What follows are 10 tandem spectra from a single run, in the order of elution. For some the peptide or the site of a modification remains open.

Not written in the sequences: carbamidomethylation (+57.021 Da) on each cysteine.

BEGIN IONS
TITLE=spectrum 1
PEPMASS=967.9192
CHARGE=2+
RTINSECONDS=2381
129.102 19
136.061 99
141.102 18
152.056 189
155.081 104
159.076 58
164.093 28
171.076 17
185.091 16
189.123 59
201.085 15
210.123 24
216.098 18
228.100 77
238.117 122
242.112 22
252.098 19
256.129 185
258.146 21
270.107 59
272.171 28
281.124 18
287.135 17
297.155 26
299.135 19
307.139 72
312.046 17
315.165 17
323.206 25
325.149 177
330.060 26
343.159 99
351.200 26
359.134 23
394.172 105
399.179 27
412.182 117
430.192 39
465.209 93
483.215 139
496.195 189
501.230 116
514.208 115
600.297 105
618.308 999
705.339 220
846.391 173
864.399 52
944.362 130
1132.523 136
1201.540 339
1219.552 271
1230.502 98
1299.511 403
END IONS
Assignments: 189.12 [y2] | 618.31 [y7] | 705.34 [y8] | 514.21 [b5] | 864.40 [b9] | 1230.50 [b12] | 258.15 [y3-H2O] | 600.30 [y7-H2O] | 496.20 [b5-H2O] | 846.39 [b9-H2O] | 1132.52 [b12-H3PO4] | 1219.55 [b13-H3PO4] | 1299.51 [b13-H2O] | 155.08 [int. PG] | 159.08 [int. AS] | 185.09 [int. SP] | 238.12 [int. ASP-H2O] | 242.11 [int. SPG] | 256.13 [int. ASP] | 287.14 [int. QAS] | 343.16 [int. SPGT] | 351.20 [int. PGPV] | 430.19 [int. PGTSS] | 501.23 [int. PGTSSA]
Candidate peptides: {"SMAHSPGPVS(ph)QASPGTSSAV": "likely, 75%", "SMAHS(ph)PGPVSQASPGTSSAV": "unlikely, 15%"}
The doubt is over which residue is modified.
Neutral mass: 1933.824 Da

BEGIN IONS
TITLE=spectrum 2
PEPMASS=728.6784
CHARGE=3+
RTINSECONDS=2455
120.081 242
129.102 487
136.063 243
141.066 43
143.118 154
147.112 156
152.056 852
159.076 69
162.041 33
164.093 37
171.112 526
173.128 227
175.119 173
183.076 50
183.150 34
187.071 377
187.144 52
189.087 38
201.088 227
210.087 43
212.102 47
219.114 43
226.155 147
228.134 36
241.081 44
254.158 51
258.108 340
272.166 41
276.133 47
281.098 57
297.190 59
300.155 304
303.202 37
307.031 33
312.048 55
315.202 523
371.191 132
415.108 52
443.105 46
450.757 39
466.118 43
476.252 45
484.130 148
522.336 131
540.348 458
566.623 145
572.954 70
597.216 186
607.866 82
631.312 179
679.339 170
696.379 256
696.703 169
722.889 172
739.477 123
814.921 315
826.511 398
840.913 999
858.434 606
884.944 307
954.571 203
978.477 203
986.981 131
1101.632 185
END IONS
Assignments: 147.11 [y1] | 315.20 [y3] | 540.35 [y5] | 739.48 [y7] | 826.51 [y8] | 954.57 [y9] | 1101.63 [y10] | 607.87 [y11^2+] | 722.89 [y13^2+] | 171.11 [b2] | 300.16 [b3] | 371.19 [b4] | 129.10 [y1-H2O] | 297.19 [y3-H2O] | 814.92 [y15-H3PO4^2+] | 858.43 [y16-H3PO4^2+] | 986.98 [y19-H3PO4^2+] | 143.12 [a2] | 258.11 [int. GEA] | 120.08 [F immonium]
Candidate peptides: {"LGEASS(ph)DDDLFQSAKPKPAK": "probable, 85%", "LGEAS(ph)SDDDLFQSAKPKPAK": "unlikely, 10%"}
The doubt is over which residue is modified.
Precursor error: -0.6 ppm | Neutral mass: 2183.013 Da | Peptide ends: one end was not made by the enzyme

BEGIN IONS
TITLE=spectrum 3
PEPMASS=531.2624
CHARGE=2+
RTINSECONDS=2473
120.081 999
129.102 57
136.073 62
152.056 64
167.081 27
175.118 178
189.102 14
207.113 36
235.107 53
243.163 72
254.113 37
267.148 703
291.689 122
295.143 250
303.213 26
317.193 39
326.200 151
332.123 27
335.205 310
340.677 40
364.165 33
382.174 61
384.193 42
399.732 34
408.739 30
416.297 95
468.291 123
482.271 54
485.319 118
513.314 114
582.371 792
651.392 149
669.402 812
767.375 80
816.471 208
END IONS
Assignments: 175.12 [y1] | 303.21 [y2] | 416.30 [y3] | 340.68 [y5^2+] | 767.38 [y6] | 384.19 [y6^2+] | 295.14 [b2] | 382.17 [b3] | 485.32 [y4-H3PO4] | 243.16 [y4-H3PO4^2+] | 582.37 [y5-H3PO4] | 291.69 [y5-H3PO4^2+] | 669.40 [y6-H3PO4] | 335.21 [y6-H3PO4^2+] | 816.47 [y7-H3PO4] | 408.74 [y7-H3PO4^2+] | 364.17 [b3-H2O] | 267.15 [a2] | 482.27 [precursor-H3PO4^2+] | 207.11 [int. FS-CO] | 235.11 [int. FS] | 120.08 [F immonium]
Candidate peptides: {"FFSPS(ph)LKR": "confident, 99%"}
Precursor error: -0.4 ppm | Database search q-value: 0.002 | Neutral mass: 1060.510 Da | Peptide ends: one end was not made by the enzyme

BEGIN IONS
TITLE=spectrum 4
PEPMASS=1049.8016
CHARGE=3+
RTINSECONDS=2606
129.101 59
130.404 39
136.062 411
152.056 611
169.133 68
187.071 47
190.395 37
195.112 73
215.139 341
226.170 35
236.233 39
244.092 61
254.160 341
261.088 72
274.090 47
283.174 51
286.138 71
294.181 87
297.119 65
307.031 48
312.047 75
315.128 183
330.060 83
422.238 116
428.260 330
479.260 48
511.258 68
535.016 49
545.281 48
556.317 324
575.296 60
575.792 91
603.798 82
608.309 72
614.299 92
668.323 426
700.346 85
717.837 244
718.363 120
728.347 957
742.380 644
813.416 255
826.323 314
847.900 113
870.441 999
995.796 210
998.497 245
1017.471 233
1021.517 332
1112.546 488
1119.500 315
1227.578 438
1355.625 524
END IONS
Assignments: 215.14 [y2] | 428.26 [y4] | 556.32 [y5] | 742.38 [y7] | 813.42 [y8] | 870.44 [y9] | 998.50 [y10] | 1112.55 [y11] | 1227.58 [y12] | 1355.63 [y14] | 254.16 [b2] | 545.28 [b4] | 826.32 [b6] | 1119.50 [b9] | 728.35 [b6-H3PO4] | 1021.52 [b9-H3PO4] | 511.26 [b9-H3PO4^2+] | 575.30 [b10-H3PO4^2+] | 603.80 [b11-H3PO4^2+] | 847.90 [b15-H3PO4^2+] | 187.07 [int. GE] | 195.11 [int. PP] | 244.09 [int. GAD] | 261.09 [int. ME] | 286.14 [int. GEV] | 294.18 [int. PPV] | 297.12 [int. QGE-H2O] | 315.13 [int. QGE] | 422.24 [int. PPVQ] | 479.26 [int. PPVQG]
Candidate peptides: {"RPQYS(ph)NPPVQGEVMEGADNQGAGEQGRPV": "confident, 99%"}
Precursor error: -1.5 ppm | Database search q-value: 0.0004 | Neutral mass: 3146.383 Da | Peptide ends: one end was not made by the enzyme

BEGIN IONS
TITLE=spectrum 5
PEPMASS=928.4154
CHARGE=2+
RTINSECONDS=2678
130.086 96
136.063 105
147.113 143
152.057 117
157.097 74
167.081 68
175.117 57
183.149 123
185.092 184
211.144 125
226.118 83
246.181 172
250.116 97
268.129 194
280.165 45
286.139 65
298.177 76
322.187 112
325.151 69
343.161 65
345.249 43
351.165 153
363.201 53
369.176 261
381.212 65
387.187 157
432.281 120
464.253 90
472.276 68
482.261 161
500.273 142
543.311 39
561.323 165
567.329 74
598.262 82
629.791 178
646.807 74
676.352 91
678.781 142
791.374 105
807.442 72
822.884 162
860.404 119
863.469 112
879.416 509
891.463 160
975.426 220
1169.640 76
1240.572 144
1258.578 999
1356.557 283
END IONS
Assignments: 147.11 [y1] | 246.18 [y2] | 345.25 [y3] | 432.28 [y4] | 561.32 [y5] | 676.35 [y6] | 791.37 [y7] | 1356.56 [y12] | 678.78 [y12^2+] | 211.14 [b2] | 298.18 [b3] | 500.27 [b5] | 130.09 [y1-NH3] | 543.31 [y5-H2O] | 860.40 [y8-H3PO4] | 975.43 [y9-H3PO4] | 1258.58 [y12-H3PO4] | 629.79 [y12-H3PO4^2+] | 822.88 [y16-H3PO4^2+] | 280.17 [b3-H2O] | 381.21 [b4-H2O] | 482.26 [b5-H2O] | 183.15 [a2] | 472.28 [a5] | 879.42 [precursor-H3PO4^2+] | 157.10 [int. PS-CO] | 167.08 [int. PS-H2O] | 185.09 [int. PS] | 268.13 [int. PST-H2O] | 286.14 [int. PST] | 387.19 [int. PSTT]
Candidate peptides: {"IPSTTPSVDS(ph)DDESVVK": "probable, 95%"}
Precursor error: +1.4 ppm | Neutral mass: 1854.816 Da | Peptide ends: one end was not made by the enzyme

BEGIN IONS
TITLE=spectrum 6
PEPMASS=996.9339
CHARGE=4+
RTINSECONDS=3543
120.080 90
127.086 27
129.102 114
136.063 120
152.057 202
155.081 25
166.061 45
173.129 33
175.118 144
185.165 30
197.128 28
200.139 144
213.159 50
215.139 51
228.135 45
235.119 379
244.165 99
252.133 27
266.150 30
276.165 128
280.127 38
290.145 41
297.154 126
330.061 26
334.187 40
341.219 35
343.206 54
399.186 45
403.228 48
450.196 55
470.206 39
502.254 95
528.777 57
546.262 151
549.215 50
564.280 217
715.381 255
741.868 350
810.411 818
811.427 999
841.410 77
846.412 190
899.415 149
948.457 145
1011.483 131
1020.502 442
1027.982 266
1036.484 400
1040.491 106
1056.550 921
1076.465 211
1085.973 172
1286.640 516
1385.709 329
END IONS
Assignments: 175.12 [y1] | 276.17 [y2] | 715.38 [y7] | 846.41 [y8] | 1056.55 [y10] | 528.78 [y10^2+] | 1286.64 [y12] | 1385.71 [y13] | 810.41 [y15^2+] | 1011.48 [y19^2+] | 228.14 [b2] | 297.15 [b3-H3PO4] | 200.14 [a2] | 197.13 [int. VP] | 235.12 [int. PH] | 334.19 [int. PHV] | 564.28 [int. PHVTE]
Candidate peptides: {"NIS(ph)AGS(ph)LGS(ph)LLGHHHGQGAESDPHVTEPLMGGVPETR": "possible, 50%", "NIS(ph)AGS(ph)LGSLLGHHHGQGAES(ph)DPHVTEPLMGGVPETR": "unlikely, 10%", "NIS(ph)AGSLGS(ph)LLGHHHGQGAES(ph)DPHVTEPLMGGVPETR": "unlikely, 10%", "NISAGS(ph)LGS(ph)LLGHHHGQGAES(ph)DPHVTEPLMGGVPETR": "unlikely, 5%"}
The doubt is over which residue is modified.
Neutral mass: 3983.706 Da

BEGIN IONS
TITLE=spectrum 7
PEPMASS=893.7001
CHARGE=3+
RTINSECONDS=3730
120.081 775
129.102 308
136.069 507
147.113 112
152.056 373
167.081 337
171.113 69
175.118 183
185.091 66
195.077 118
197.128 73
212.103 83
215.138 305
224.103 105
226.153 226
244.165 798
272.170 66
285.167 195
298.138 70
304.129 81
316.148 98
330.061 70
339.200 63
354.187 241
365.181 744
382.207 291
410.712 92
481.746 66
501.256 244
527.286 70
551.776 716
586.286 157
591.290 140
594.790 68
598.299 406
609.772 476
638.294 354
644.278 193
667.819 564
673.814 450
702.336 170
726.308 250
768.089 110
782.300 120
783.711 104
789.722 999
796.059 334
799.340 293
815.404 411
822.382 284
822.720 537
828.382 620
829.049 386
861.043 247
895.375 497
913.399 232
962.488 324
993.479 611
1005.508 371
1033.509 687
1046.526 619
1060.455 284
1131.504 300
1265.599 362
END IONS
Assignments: 147.11 [y1] | 244.17 [y2] | 799.34 [y7] | 609.77 [y12^2+] | 285.17 [b2] | 913.40 [b8] | 1060.46 [b9] | 1131.50 [b10] | 129.10 [y1-H2O] | 226.15 [y2-H2O] | 644.28 [y13-H3PO4^2+] | 354.19 [b3-H3PO4] | 501.26 [b4-H3PO4] | 702.34 [b7-H3PO4] | 782.30 [b7-H2O] | 815.40 [b8-H3PO4] | 895.38 [b8-H2O] | 962.49 [b9-H3PO4] | 481.75 [b9-H3PO4^2+] | 1033.51 [b10-H3PO4] | 861.04 [precursor-H3PO4^3+] | 212.10 [int. PGG] | 120.08 [F immonium]
Candidate peptides: {"RQS(ph)FGGSLFAYS(ph)PGGAHGMLSS(ph)PK": "likely, 80%", "RQS(ph)FGGSLFAYS(ph)PGGAHGMLS(ph)SPK": "unlikely, 15%"}
The doubt is over which residue is modified.
Neutral mass: 2678.078 Da

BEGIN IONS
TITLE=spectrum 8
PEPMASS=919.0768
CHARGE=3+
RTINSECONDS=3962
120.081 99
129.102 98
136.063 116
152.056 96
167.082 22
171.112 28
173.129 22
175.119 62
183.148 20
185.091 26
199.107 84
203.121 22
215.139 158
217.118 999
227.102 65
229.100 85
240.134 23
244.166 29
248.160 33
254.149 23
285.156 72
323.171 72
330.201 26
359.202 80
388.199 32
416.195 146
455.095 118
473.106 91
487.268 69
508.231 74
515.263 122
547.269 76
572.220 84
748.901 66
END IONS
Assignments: 217.12 [y2] | 330.20 [y3] | 285.16 [b4] | 416.20 [b5] | 515.26 [b6] | 199.11 [y2-H2O] | 388.20 [a5] | 487.27 [a6] | 227.10 [int. PE] | 229.10 [int. MP]
Candidate peptides: {"AGGVMVMPEGADTVSRPS(ph)PDYPMLPT": "possible, 40%", "AGGVMVMPEGADTVS(ph)RPSPDYPMLPT": "unlikely, 10%"}
The doubt is over which residue is modified.
Neutral mass: 2754.209 Da

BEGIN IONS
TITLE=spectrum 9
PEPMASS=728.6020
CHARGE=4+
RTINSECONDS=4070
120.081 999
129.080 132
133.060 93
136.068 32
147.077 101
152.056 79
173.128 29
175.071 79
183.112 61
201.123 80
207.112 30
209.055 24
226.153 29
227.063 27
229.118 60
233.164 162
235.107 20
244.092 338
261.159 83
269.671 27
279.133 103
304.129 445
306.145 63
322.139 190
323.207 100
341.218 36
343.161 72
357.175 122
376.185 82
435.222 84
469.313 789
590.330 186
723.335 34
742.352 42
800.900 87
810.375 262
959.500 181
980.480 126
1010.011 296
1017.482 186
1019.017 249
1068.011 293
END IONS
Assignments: 469.31 [y4] | 810.38 [y7] | 980.48 [y9] | 1017.48 [y19^2+] | 1068.01 [y20^2+] | 175.07 [b2] | 322.14 [b3] | 435.22 [b4] | 269.67 [y5-H3PO4^2+] | 1019.02 [y20-H3PO4^2+] | 304.13 [b3-H2O] | 147.08 [a2] | 173.13 [int. VT-CO] | 183.11 [int. VT-H2O] | 201.12 [int. VT] | 207.11 [int. SF-CO] | 226.15 [int. PK] | 229.12 [int. LD] | 233.16 [int. FL-CO] | 235.11 [int. SF] | 244.09 [int. DQ] | 261.16 [int. FL] | 306.15 [int. TGF] | 323.21 [int. PPK] | 343.16 [int. DQV] | 357.18 [int. LDQ] | 376.19 [int. FLD] | 120.08 [F immonium]
Candidate peptides: {"SSFLDQVTGFLGEHGQLDGLSSS(ph)PPKK": "probable, 85%"}
Precursor error: -0.4 ppm | Neutral mass: 2910.379 Da | Peptide ends: one end was not made by the enzyme

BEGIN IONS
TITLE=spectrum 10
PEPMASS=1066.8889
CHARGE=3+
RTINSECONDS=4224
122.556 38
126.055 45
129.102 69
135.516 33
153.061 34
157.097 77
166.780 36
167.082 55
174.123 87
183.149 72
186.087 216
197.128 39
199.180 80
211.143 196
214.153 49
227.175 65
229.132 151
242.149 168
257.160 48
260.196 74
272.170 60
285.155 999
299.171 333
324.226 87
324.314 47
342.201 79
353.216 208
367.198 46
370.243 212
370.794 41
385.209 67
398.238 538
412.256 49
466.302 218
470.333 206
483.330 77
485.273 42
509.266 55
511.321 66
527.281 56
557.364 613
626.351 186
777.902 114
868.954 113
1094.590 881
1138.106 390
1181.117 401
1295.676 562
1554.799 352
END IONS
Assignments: 260.20 [y2] | 470.33 [y4] | 557.36 [y5] | 1554.80 [y14] | 777.90 [y14^2+] | 157.10 [b2] | 285.16 [b3] | 398.24 [b4] | 511.32 [b5] | 626.35 [b6] | 868.95 [y16-H3PO4^2+] | 1094.59 [y20-H3PO4^2+] | 1138.11 [y21-H3PO4^2+] | 1295.68 [y24-H3PO4^2+] | 129.10 [a2] | 257.16 [a3] | 370.24 [a4] | 483.33 [a5] | 183.15 [int. PL-CO] | 186.09 [int. GQ] | 199.18 [int. LI-CO] | 211.14 [int. PL] | 214.15 [int. QL-CO] | 227.18 [int. LI] | 242.15 [int. QL] | 299.17 [int. GQL] | 324.23 [int. PLI] | 342.20 [int. LID] | 385.21 [int. LSSP] | 412.26 [int. GQLI]
Candidate peptides: {"VGQLIDLSSPLIQLS(ph)PEADKENVDSPLLK": "probable, 90%"}
Precursor error: -0.7 ppm | Neutral mass: 3197.645 Da | Peptide ends: one end was not made by the enzyme

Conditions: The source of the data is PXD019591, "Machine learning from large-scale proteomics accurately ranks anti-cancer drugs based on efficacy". Sample species: Homo sapiens. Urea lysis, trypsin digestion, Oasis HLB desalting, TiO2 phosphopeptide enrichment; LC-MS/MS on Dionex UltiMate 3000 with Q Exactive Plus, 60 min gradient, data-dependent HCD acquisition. Conditions of this sample: material: cancer cell line. For digestion, trypsin was used. Data were collected on Q Exactive Plus.